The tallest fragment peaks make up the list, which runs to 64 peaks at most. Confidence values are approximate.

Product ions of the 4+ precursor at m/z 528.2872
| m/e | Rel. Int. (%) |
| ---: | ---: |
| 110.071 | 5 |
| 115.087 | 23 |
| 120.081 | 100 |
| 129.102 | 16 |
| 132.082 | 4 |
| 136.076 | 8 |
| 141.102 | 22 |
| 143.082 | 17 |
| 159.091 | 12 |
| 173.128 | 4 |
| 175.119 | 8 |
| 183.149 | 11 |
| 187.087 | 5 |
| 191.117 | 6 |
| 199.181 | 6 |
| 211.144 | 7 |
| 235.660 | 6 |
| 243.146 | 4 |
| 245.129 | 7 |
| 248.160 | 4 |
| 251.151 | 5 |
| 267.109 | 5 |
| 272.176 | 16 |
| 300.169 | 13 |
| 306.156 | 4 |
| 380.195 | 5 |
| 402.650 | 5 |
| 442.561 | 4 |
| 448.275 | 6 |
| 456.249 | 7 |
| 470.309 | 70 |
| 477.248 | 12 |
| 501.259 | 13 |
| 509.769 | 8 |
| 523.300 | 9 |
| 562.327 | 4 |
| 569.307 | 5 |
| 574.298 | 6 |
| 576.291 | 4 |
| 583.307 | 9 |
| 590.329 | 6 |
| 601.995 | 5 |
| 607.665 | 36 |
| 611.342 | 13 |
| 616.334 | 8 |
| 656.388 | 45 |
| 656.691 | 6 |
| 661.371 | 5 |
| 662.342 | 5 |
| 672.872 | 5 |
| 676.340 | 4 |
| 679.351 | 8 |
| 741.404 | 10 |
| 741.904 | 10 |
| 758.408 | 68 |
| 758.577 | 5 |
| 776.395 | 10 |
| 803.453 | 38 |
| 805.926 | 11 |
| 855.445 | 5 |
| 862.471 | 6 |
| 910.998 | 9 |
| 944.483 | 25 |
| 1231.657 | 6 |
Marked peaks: 175.119: y1 +R; 470.309: y4 +PVV; 235.660: y4++; 656.388: y5 +W; 803.453: y6 +F; 523.300: y8++ +NK; 1231.657: y10 +AD; 616.334: y10++; 672.872: y11++ +I; 741.404: y12++ +H; 805.926: y13++ +E; 862.471: y14++ +L; 910.998: y15++ +P; 607.665: y15+++; 656.691: y16+++ +F; 143.082: b2 +AA; 115.087: a2; 183.149: int. PL-CO; 211.144: int. PL; 243.146: int. NK; 245.129: int. FP; 251.151: int. HI; 267.109: int. EH; 380.195: int. LEH; 477.248: int. PLEH; 576.291: int. NKFW; 590.329: int. PLEHI; 661.371: int. PLEHIA; 110.071: imm H; 120.081: imm F; 159.091: imm W; 741.904: y12++ iso1
Proposed sequence: AAFPLEHIADNKFWPVVR
Estimated confidence: 99%
Other possibilities: none in contention
Mods: none
Chemical formula: C101H148N26O24
Calculated mass: 2109.1160 Da
Precursor mass error: +1.8 ppm
Backbone bonds with an ion: 12 of 17
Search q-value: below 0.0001
Source protein: Glycine dehydrogenase (decarboxylating) (gcvP, F0RED0)
Neutral mass: 2109.120 Da
Residues the ladder does not order: A9-D10, N11-K12, P15-V17

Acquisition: Species listed for the study: Cellulophaga lytica and Pseudosulfitobacter pseudonitzschiae. Sample details: material: cells from agar colonies; medium: RMAR agar (1.2% agar). Protein digestion was performed with trypsin. Acquisition: HCD on Orbitrap Exploris 480.